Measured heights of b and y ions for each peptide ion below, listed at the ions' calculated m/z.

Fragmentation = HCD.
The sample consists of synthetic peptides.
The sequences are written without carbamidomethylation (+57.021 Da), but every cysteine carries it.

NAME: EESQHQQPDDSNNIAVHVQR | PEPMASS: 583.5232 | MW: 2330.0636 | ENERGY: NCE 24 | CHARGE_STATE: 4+
mz & Rel. Int. & assignment \\
175.119 & 2 & y1 \\
259.092 & 6 & b2 \\
270.156 & 3 & y4++ \\
303.178 & 3 & y2 \\
319.690 & 2 & y5++ \\
355.209 & 5 & y6++ \\
379.876 & 1 & y10+++ \\
402.246 & 4 & y3 \\
411.751 & 4 & y7++ \\
418.218 & 1 & y11+++ \\
434.183 & 5 & b7++ \\
468.772 & 6 & y8++ \\
488.911 & 73 & y13+++ \\
525.794 & 9 & y9++ \\
539.305 & 12 & y4 \\
569.310 & 17 & y10++ \\
619.970 & 9 & y16+++ \\
626.823 & 29 & y11++ \\
638.373 & 6 & y5 \\
662.656 & 2 & y17+++ \\
684.337 & 17 & y12++ \\
691.667 & 28 & y18+++ \\
709.410 & 15 & y6 \\
732.863 & 100 & y13++ \\
734.681 & 3 & y19+++ \\
739.301 & 4 & b6 \\
755.295 & 3 & b13++ \\
822.494 & 2 & y7 \\
867.359 & 5 & b7 \\
$$$$

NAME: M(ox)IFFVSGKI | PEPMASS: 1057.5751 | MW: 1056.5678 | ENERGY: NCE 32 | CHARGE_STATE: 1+
mz & Rel. Int. & assignment \\
260.197 & 9 & y2 \\
261.127 & 44 & b2 \\
317.218 & 8 & y3 \\
404.250 & 40 & y4 \\
408.195 & 100 & b3 \\
503.319 & 22 & y5 \\
555.264 & 40 & b4 \\
650.387 & 20 & y6 \\
654.332 & 13 & b5 \\
741.364 & 4 & b6 \\
797.456 & 22 & y7 \\
910.540 & 5 & y8 \\
926.480 & 3 & b8 \\
$$$$

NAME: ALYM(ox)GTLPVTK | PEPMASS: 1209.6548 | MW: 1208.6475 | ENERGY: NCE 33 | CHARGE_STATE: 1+
mz & Rel. Int. & assignment \\
185.128 & 1 & b2 \\
248.160 & 19 & y2 \\
347.229 & 2 & y3 \\
348.192 & 8 & b3 \\
444.282 & 100 & y4 \\
495.227 & 5 & b4 \\
552.249 & 2 & b5 \\
557.366 & 17 & y5 \\
653.296 & 12 & b6 \\
658.413 & 3 & y6 \\
715.435 & 10 & y7 \\
766.380 & 5 & b7 \\
862.470 & 3 & y8 \\
863.433 & 1 & b8 \\
962.502 & 2 & b9 \\
1025.534 & 3 & y9 \\
$$$$

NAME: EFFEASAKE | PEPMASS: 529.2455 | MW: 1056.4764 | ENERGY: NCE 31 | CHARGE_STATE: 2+
mz & Rel. Int. & assignment \\
148.060 & 16 & y1 \\
276.155 & 38 & y2 \\
277.118 & 90 & b2 \\
347.193 & 21 & y3 \\
391.190 & 20 & y7++ \\
424.187 & 5 & b3 \\
434.225 & 51 & y4 \\
464.724 & 3 & y8++ \\
505.262 & 100 & y5 \\
553.229 & 1 & b4 \\
624.266 & 1 & b5 \\
634.304 & 74 & y6 \\
781.373 & 81 & y7 \\
928.441 & 4 & y8 \\
$$$$

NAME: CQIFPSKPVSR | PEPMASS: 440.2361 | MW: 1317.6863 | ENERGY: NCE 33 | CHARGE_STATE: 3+
mz & Rel. Int. & assignment \\
175.119 & 9 & y1 \\
229.640 & 24 & y4++ \\
262.151 & 8 & y2 \\
289.096 & 31 & b2 \\
293.687 & 3 & y5++ \\
337.203 & 2 & y6++ \\
361.219 & 13 & y3 \\
385.730 & 44 & y7++ \\
402.181 & 23 & b3 \\
458.272 & 100 & y4 \\
459.264 & 30 & y8++ \\
515.806 & 1 & y9++ \\
549.249 & 5 & b4 \\
586.367 & 7 & y5 \\
673.399 & 14 & y6 \\
770.452 & 21 & y7 \\
917.520 & 2 & y8 \\
$$$$

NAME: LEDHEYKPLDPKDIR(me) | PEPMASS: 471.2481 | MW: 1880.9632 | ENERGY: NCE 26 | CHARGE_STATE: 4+
mz & Rel. Int. & assignment \\
243.134 & 2 & b2 \\
273.174 & 1 & y4++ \\
302.219 & 11 & y2 \\
321.700 & 100 & y5++ \\
417.246 & 11 & y3 \\
484.282 & 2 & y8++ \\
495.220 & 1 & b4 \\
508.944 & 1 & y12+++ \\
545.341 & 8 & y4 \\
547.286 & 5 & y13+++ \\
563.282 & 1 & b9++ \\
590.300 & 7 & y14+++ \\
620.796 & 49 & b10++ \\
624.262 & 4 & b5 \\
642.393 & 1 & y5 \\
787.326 & 4 & b6 \\
915.421 & 3 & b7 \\
$$$$

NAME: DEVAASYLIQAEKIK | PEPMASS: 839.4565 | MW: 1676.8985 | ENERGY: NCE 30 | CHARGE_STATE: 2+
mz & Rel. Int. & assignment \\
147.113 & 11 & y1 \\
245.077 & 100 & b2 \\
260.197 & 8 & y2 \\
344.145 & 67 & b3 \\
388.292 & 12 & y3 \\
415.182 & 46 & b4 \\
486.219 & 15 & b5 \\
517.334 & 9 & y4 \\
553.334 & 3 & y9++ \\
573.251 & 8 & b6 \\
588.372 & 18 & y5 \\
596.850 & 7 & y10++ \\
632.369 & 15 & y11++ \\
667.888 & 31 & y12++ \\
716.430 & 26 & y6 \\
717.422 & 30 & y13++ \\
736.315 & 4 & b7 \\
781.943 & 5 & y14++ \\
829.514 & 44 & y7 \\
849.399 & 9 & b8 \\
942.598 & 40 & y8 \\
962.483 & 3 & b9 \\
1105.662 & 35 & y9 \\
1161.579 & 1 & b11 \\
1192.694 & 71 & y10 \\
1263.731 & 50 & y11 \\
1334.768 & 45 & y12 \\
1433.836 & 4 & y13 \\
1531.800 & 4 & b14 \\
$$$$

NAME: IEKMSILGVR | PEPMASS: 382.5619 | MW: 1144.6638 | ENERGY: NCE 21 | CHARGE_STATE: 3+
mz & Rel. Int. & assignment \\
175.119 & 6 & y1 \\
222.650 & 22 & y4++ \\
243.134 & 7 & b2 \\
274.187 & 5 & y2 \\
279.192 & 1 & y5++ \\
331.209 & 100 & y3 \\
351.696 & 6 & b6++ \\
371.229 & 2 & b3 \\
408.238 & 3 & b7++ \\
444.293 & 75 & y4 \\
452.276 & 20 & y8++ \\
502.269 & 2 & b4 \\
516.797 & 44 & y9++ \\
557.377 & 4 & y5 \\
589.301 & 11 & b5 \\
644.409 & 8 & y6 \\
702.385 & 28 & b6 \\
775.449 & 9 & y7 \\
$$$$

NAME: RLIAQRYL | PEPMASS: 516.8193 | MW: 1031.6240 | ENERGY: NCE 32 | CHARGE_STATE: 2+
mz & Rel. Int. & assignment \\
132.102 & 18 & y1 \\
270.192 & 10 & b2 \\
291.690 & 6 & b5++ \\
295.165 & 25 & y2 \\
369.740 & 100 & b6++ \\
383.277 & 28 & b3 \\
451.266 & 20 & y3 \\
454.314 & 30 & b4 \\
579.325 & 8 & y4 \\
582.372 & 34 & b5 \\
650.362 & 38 & y5 \\
763.446 & 56 & y6 \\
876.530 & 52 & y7 \\
$$$$

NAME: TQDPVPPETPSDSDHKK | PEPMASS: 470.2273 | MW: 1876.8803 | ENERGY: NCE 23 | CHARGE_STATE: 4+
mz & Rel. Int. & assignment \\
147.113 & 1 & y1 \\
230.114 & 5 & b2 \\
307.666 & 2 & y5++ \\
345.140 & 14 & b3 \\
412.267 & 2 & y3 \\
414.198 & 2 & y11+++ \\
442.193 & 22 & b4 \\
446.549 & 100 & y12+++ \\
457.222 & 5 & y8++ \\
507.746 & 5 & y9++ \\
541.262 & 40 & b5 \\
572.267 & 3 & y10++ \\
614.326 & 2 & y5 \\
620.794 & 47 & y11++ \\
669.320 & 57 & y12++ \\
913.437 & 5 & y8 \\
1014.485 & 2 & y9 \\
$$$$

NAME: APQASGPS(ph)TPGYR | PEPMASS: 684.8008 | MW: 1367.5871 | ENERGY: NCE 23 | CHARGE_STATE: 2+
mz & Rel. Int. & assignment \\
169.097 & 9 & b2 \\
175.119 & 10 & y1 \\
297.156 & 25 & b3 \\
368.193 & 62 & b4 \\
455.225 & 52 & b5 \\
492.257 & 74 & y4 \\
512.246 & 26 & b6 \\
593.304 & 38 & y5 \\
600.756 & 26 & y11++ \\
649.282 & 100 & y12++ \\
857.355 & 31 & y7 \\
877.345 & 17 & b9 \\
914.377 & 66 & y8 \\
1001.409 & 68 & y9 \\
1072.446 & 52 & y10 \\
$$$$

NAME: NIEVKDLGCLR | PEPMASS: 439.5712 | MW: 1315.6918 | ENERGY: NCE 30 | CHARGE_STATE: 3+
mz & Rel. Int. & assignment \\
175.119 & 20 & y1 \\
224.620 & 3 & y3++ \\
228.134 & 14 & b2 \\
253.131 & 3 & y4++ \\
288.203 & 14 & y2 \\
357.177 & 3 & b3 \\
431.234 & 67 & y7++ \\
448.234 & 22 & y3 \\
480.768 & 34 & y8++ \\
505.255 & 92 & y4 \\
545.290 & 22 & y9++ \\
601.832 & 7 & y10++ \\
618.339 & 55 & y5 \\
699.367 & 2 & b6 \\
733.366 & 100 & y6 \\
861.461 & 26 & y7 \\
$$$$

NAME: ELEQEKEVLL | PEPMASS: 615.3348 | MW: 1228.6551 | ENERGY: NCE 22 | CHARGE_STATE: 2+
mz & Rel. Int. & assignment \\
132.102 & 43 & y1 \\
243.134 & 15 & b2 \\
245.186 & 100 & y2 \\
344.254 & 2 & y3 \\
372.177 & 5 & b3 \\
443.711 & 3 & b7++ \\
493.245 & 23 & b8++ \\
494.271 & 5 & y8++ \\
500.235 & 6 & b4 \\
550.814 & 3 & y9++ \\
601.392 & 7 & y5 \\
629.278 & 8 & b5 \\
730.435 & 12 & y6 \\
858.493 & 16 & y7 \\
886.415 & 17 & b7 \\
985.484 & 97 & b8 \\
987.536 & 20 & y8 \\
1098.568 & 38 & b9 \\
1100.620 & 17 & y9 \\
$$$$